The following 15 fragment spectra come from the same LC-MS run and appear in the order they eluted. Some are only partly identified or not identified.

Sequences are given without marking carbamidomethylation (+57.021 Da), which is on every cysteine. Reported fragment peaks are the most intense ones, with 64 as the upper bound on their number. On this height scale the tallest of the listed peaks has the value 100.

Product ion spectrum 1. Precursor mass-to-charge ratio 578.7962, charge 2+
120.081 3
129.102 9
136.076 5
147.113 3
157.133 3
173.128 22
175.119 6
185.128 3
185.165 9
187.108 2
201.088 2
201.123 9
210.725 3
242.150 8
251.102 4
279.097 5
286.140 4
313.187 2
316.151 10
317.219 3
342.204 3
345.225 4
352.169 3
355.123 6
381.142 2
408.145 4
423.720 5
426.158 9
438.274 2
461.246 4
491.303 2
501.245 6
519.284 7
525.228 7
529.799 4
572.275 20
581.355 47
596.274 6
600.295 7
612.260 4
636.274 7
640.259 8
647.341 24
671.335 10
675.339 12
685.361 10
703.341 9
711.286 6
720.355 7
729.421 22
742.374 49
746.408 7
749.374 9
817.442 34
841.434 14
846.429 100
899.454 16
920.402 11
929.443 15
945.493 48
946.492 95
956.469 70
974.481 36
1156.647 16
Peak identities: 129.102 -> y1-H2O; 147.113 -> y1; 173.128 -> a2; 201.123 -> b2; 242.150 -> int VAA; 286.140 -> int DVA; 316.151 -> b3; 317.219 -> y3; 355.123 -> int AD[-18.0106]GE; 600.295 -> y6; 671.335 -> y7; 742.374 -> y8; 841.434 -> y9; 956.469 -> y10
Best candidate: TVDVAAD[-18.0106]GEAVK
Estimated probability: 0.70
Next best: TVDVAADGE[-18.0106]AVK - 0.15
Too few site-determining ions to place the modification firmly.
Species: Chlamydomonas reinhardtii

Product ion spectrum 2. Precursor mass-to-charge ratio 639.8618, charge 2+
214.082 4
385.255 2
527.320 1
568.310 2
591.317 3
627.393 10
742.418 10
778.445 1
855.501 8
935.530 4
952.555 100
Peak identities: 214.082 -> b2; 385.255 -> y3; 568.310 -> int PIDNK; 627.393 -> y5; 742.418 -> y6; 855.501 -> y7; 935.530 -> y8-NH3; 952.555 -> y8
Best candidate: [+27.9949]-NALPIDNKPIR
Estimated probability: 0.85
PTMs: formylation on the N-terminus | Calculated mass: 1277.7092 Da | Bond coverage: 6 of 10 | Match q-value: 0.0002 | Species: Chlamydomonas reinhardtii

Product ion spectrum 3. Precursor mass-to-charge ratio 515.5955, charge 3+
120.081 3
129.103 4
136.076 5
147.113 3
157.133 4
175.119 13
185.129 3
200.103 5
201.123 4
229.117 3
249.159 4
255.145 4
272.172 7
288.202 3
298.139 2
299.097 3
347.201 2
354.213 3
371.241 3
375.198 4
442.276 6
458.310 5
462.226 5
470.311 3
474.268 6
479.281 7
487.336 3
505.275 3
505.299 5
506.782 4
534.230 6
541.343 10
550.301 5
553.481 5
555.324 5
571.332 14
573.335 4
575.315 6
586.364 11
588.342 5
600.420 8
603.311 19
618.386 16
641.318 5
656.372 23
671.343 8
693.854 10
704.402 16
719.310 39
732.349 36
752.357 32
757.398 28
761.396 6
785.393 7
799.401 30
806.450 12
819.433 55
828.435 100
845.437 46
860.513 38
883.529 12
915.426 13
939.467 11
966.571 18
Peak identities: 120.081 -> imm F; 175.119 -> y1; 255.145 -> y2-NH3; 272.172 -> y2; 442.276 -> y4; 505.275 -> y10^2; 534.230 -> b4; 541.343 -> y5; 656.372 -> y6; 719.310 -> b6; 806.450 -> y8-H2O
Best candidate: DRFDANPADVVAPR picked at isotope +2
Estimated probability: 0.98
PTMs: none | Calculated mass: 1541.7587 Da | Bond coverage: 7 of 13 | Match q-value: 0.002 | Species: Chlamydomonas reinhardtii

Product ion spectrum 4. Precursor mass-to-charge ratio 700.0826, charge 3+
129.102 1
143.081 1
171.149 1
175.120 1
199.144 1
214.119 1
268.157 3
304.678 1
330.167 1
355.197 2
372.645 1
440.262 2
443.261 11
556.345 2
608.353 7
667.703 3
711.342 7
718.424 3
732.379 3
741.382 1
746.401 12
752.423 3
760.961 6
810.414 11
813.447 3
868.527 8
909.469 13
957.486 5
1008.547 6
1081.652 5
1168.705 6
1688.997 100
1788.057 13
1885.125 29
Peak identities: 143.081 -> b2; 175.120 -> y1; 214.119 -> b3; 304.678 -> y6^2; 440.262 -> y4; 608.353 -> y6; 760.961 -> y15^2; 1168.705 -> y12; 1688.997 -> y17; 1788.057 -> y18; 1885.125 -> y19
Best candidate: AAAPVPAPVRPVPAPVPAPAPR
Estimated probability: 0.90
PTMs: none | Calculated mass: 2097.2211 Da | Bond coverage: 9 of 21 | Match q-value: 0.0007 | Species: Chlamydomonas reinhardtii

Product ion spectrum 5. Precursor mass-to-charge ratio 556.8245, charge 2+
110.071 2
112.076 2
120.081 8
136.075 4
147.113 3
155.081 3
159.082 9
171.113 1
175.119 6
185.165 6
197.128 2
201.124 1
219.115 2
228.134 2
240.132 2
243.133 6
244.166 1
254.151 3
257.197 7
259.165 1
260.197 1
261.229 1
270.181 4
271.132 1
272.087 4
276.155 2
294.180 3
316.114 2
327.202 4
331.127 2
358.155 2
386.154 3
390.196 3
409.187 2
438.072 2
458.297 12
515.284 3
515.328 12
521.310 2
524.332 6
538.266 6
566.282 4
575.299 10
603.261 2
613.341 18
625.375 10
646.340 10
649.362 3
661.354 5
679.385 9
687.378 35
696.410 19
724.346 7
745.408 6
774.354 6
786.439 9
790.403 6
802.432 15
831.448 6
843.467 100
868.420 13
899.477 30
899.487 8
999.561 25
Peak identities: 175.119 -> y1; 270.181 -> b2; 327.202 -> b3; 515.328 -> y5; 687.378 -> y7; 786.439 -> y8; 843.467 -> y9
Best candidate: [+27.9949]-IKGVGDVLAGR
Estimated probability: 0.50
Next best: IK[+27.9949]GVGDVLAGR - 0.40
Too few site-determining ions to place the modification firmly.

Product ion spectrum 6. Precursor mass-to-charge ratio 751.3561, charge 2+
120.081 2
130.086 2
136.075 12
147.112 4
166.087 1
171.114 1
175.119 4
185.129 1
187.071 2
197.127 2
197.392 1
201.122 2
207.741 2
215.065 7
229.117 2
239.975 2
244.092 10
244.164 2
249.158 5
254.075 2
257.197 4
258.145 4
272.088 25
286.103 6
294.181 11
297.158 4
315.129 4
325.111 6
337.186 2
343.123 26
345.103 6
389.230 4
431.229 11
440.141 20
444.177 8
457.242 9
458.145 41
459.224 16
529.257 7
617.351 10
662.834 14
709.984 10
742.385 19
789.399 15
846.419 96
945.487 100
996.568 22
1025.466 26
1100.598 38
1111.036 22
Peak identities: 130.086 -> y1-NH3; 147.112 -> y1; 187.071 -> a2; 201.122 -> int DL-CO; 215.065 -> b2; 229.117 -> int DL; 244.092 -> a3; 254.075 -> b3-H2O; 258.145 -> y2-H2O; 272.088 -> b3; 315.129 -> a4; 325.111 -> b4-H2O; 343.123 -> b4; 345.103 -> int GGDD; 440.141 -> b5-H2O; 458.145 -> b5; 617.351 -> y5; 789.399 -> y7; 846.419 -> y8; 945.487 -> y9
Best candidate: [+27.9949]-DAGADVVGGDDLIEK
Estimated probability: 0.85
PTMs: formylation on the N-terminus | Calculated mass: 1500.6944 Da | Bond coverage: 9 of 14 | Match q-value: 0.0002 | Species: Chlamydomonas reinhardtii

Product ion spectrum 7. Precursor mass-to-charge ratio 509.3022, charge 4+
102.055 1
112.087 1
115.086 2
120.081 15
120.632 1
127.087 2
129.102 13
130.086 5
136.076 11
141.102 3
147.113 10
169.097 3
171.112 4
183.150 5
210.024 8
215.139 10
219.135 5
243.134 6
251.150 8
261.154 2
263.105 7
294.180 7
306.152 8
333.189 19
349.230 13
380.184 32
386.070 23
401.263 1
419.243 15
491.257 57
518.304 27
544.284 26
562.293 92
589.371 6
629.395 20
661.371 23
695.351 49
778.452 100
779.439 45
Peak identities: 112.087 -> imm R-NH3; 120.081 -> imm F; 141.102 -> a2; 169.097 -> b2; 171.112 -> int VA; 251.150 -> int HL; 306.152 -> b3; 333.189 -> y3; 419.243 -> b4; 491.257 -> y5; 518.304 -> b5; 544.284 -> y6-H2O; 562.293 -> y6; 661.371 -> y7; 778.452 -> b7
Best candidate: PAHLVFIKPTVAVVAGTASR
Estimated probability: 0.90
PTMs: none | Calculated mass: 2033.1786 Da | Bond coverage: 9 of 19 | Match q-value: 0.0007 | Species: Chlamydomonas reinhardtii

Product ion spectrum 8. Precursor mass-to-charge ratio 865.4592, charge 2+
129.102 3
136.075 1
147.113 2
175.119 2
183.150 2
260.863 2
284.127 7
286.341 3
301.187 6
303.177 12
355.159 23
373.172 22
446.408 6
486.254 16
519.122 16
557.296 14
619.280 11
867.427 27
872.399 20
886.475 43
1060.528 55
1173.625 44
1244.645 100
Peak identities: 175.119 -> y1; 284.127 -> b3-H2O; 303.177 -> y2; 355.159 -> b4-H2O; 373.172 -> b4; 486.254 -> b5; 557.296 -> b6; 1060.528 -> y9; 1173.625 -> y10; 1244.645 -> y11
Best candidate: [+27.9949]-TATALALTAVKNEDQR
Estimated probability: 0.40

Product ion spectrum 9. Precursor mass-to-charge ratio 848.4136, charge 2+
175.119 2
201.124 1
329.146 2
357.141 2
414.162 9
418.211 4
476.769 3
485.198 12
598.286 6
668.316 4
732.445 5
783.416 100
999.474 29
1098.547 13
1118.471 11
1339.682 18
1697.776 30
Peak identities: 175.119 -> y1; 329.146 -> a3; 357.141 -> b3; 414.162 -> b4; 485.198 -> b5; 598.286 -> b6; 668.316 -> y7; 999.474 -> y10; 1098.547 -> y11; 1339.682 -> y14
Best candidate: [+27.9949]-NDVGALVMVTGGHNAGR
Estimated probability: 0.40

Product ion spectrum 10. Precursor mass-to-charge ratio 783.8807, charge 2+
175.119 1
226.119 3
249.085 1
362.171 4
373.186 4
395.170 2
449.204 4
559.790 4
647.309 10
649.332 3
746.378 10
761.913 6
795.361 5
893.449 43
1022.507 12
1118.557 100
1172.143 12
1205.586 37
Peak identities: 175.119 -> y1; 226.119 -> int PQ; 249.085 -> b2; 362.171 -> b3; 373.186 -> int PQF; 449.204 -> b4; 559.790 -> y9^2; 647.309 -> y5; 746.378 -> y6; 893.449 -> y7; 1118.557 -> y9; 1205.586 -> y10
Best candidate: [+27.9949]-GYISPQFVTNQER
Estimated probability: 0.85
PTMs: formylation on the N-terminus | Calculated mass: 1565.7474 Da | Bond coverage: 7 of 12 | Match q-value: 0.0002

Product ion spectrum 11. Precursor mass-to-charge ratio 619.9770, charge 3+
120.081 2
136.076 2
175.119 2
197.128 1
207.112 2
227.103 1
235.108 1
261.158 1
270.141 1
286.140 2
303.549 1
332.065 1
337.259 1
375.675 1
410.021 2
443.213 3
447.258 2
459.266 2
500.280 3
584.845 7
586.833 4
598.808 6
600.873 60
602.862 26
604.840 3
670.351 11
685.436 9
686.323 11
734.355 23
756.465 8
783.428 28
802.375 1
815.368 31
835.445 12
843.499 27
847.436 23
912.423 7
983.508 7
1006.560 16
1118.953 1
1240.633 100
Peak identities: 120.081 -> imm F; 286.140 -> b3; 500.280 -> y4; 670.351 -> y6-CH4SO; 686.323 -> b6; 734.355 -> y6; 815.368 -> b7; 847.436 -> y7; 912.423 -> b8
Best candidate: GIDRFD[-18.0106]EPVLSM[+15.9949]RPLD
Estimated probability: 0.35

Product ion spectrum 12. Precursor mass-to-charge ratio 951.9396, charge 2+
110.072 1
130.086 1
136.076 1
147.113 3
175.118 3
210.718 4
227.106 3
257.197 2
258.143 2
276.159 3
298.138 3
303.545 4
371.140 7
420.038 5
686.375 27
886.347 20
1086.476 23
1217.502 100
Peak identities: 110.072 -> imm H; 130.086 -> y1-NH3; 136.076 -> imm Y; 147.113 -> y1; 227.106 -> int PE; 258.143 -> y2-H2O; 276.159 -> y2; 371.140 -> b3; 686.375 -> y6; 886.347 -> b7; 1086.476 -> b9; 1217.502 -> b10
Best candidate: CLN[-17.0265]YTNHTVMPEALEK
Estimated probability: 0.35
Next best: CLNYTN[-17.0265]HTVMPEALEK - 0.05
Too few site-determining ions to place the modification firmly.

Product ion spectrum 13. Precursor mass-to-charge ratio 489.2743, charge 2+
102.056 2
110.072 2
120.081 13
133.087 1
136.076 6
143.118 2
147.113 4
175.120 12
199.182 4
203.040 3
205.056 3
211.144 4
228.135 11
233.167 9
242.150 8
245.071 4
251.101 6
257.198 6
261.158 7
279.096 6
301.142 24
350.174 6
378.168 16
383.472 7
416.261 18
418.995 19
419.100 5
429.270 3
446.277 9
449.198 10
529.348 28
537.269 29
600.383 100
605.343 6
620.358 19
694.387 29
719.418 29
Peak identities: 136.076 -> imm Y; 175.120 -> y1; 242.150 -> int LQ; 251.101 -> a2; 279.096 -> b2; 350.174 -> a3; 378.168 -> b3; 416.261 -> y3; 449.198 -> b4; 529.348 -> y4; 600.383 -> y5
Best candidate: [+27.9949]-SYVALLQR
Estimated probability: 0.90
PTMs: formylation on the N-terminus | Calculated mass: 976.5342 Da | Bond coverage: 5 of 7 | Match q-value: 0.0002 | Species: Chlamydomonas reinhardtii

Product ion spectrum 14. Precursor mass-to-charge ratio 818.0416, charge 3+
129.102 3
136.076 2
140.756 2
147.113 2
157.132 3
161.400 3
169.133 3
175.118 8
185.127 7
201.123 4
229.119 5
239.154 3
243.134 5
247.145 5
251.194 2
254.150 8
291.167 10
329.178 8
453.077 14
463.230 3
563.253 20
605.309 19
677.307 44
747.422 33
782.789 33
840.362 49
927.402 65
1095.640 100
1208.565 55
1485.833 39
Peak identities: 136.076 -> imm Y; 175.118 -> y1; 254.150 -> b3; 563.253 -> y4; 677.307 -> y5; 840.362 -> y6; 927.402 -> y7
Best candidate: GPVSIQFFAGGTTNM[+15.9949]SYNCLDR picked at isotope +1
Estimated probability: 0.90
PTMs: oxidation on M15 | Calculated mass: 2450.0995 Da | Bond coverage: 6 of 21 | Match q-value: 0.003 | Species: Chlamydomonas reinhardtii

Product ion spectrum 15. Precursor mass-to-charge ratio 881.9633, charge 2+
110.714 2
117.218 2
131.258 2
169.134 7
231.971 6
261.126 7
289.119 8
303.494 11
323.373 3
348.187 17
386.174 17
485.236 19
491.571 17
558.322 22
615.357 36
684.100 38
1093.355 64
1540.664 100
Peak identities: 261.126 -> a2; 289.119 -> b2; 348.187 -> y4; 386.174 -> b3; 485.236 -> b4; 558.322 -> y6; 615.357 -> y7
Best candidate: [+27.9949]-M[+15.9949]LPVFQIFAGGPLGSGK
Estimated probability: 0.40

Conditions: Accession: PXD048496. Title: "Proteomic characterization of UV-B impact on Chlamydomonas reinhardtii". This sample is of Chlamydomonas reinhardtii origin. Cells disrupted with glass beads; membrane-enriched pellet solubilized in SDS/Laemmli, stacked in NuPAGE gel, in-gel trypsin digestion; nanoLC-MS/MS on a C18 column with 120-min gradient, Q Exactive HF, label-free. Conditions of this sample: material: cells, membrane-enriched pellet; treatment: UV-B; time: 16 h; medium: High Salt Medium. Peptides were generated by digestion with trypsin. For these measurements the instrument was Q Exactive HF.